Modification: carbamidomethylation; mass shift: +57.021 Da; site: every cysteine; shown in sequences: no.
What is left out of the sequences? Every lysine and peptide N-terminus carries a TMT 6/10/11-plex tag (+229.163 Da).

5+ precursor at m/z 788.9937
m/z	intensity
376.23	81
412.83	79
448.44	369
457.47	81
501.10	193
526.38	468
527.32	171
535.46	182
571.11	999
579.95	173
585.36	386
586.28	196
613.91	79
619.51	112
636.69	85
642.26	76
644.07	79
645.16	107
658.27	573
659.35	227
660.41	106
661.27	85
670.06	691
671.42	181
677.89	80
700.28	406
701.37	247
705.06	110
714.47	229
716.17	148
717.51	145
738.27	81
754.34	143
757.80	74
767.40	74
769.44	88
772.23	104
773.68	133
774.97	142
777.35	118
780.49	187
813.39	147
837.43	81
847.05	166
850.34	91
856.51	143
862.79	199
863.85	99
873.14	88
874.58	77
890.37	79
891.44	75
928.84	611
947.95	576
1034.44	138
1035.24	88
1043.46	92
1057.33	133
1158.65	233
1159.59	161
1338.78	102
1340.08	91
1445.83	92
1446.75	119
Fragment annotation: y5 = 585.36, y5+i = 586.28, b4 = 658.27, b4+i = 659.35, y12^2 = 670.06, y6 = 700.28, y7 = 813.39, y18^2 = 947.95, y20^2 = 1034.44, y9 = 1057.33, b10 = 1158.65, b10+i = 1159.59, y12 = 1338.78
Assignment: AEPMPSASSAPPASSLYSSPVNSSAPLAEDIDPELAR
Confidence: probable, 90%
Modifications: only the fixed ones
Matched intensity: 33%
Bond coverage: 9 of 36
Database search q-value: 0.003
Organism: Homo sapiens
Observed mass: 3939.932 Da

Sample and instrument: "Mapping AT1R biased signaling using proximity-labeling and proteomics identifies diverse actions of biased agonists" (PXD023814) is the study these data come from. Material from Homo sapiens was analysed. The sample: material: cells (streptavidin-enriched proximity-labeled proteins); genotype: doxycycline-inducible AT1R-APEX overexpression; extract: biotin-streptavidin enrichment; method: TMT multiplexed labeling, Orbitrap. Digestion: trypsin. Fragmentation technique: CID. MS2 resolution: low (0.5 m/z tolerance).